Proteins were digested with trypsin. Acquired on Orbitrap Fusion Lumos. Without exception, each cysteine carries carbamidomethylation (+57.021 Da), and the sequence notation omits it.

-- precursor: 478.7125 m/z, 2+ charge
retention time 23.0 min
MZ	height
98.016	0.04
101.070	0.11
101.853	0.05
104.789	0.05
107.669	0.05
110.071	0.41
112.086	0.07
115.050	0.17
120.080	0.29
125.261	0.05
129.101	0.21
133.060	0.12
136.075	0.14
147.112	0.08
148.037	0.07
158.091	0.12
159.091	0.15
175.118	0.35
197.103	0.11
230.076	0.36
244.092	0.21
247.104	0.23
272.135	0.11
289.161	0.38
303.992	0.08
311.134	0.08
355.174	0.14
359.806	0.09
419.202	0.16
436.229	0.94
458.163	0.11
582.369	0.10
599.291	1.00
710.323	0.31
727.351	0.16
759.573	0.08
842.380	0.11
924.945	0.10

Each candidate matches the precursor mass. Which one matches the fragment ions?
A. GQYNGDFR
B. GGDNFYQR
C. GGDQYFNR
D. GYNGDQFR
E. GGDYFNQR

It's C: GGDQYFNR. Matched b and y ions per candidate: 1 for A, 5 for B, 8 for C, 1 for D and 5 for E.

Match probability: 0.99
Assignments:
175.118	y1
289.161	y2
436.229	y3
599.291	y4
727.351	y5
842.380	y6
115.050	b2
230.076	b3
158.091	y1-17
272.135	y2-17
419.202	y3-17
710.323	y5-17
244.092	internal DQ
101.070	Imm-Q
112.086	Imm-R-17
120.080	Imm-F
136.075	Imm-Y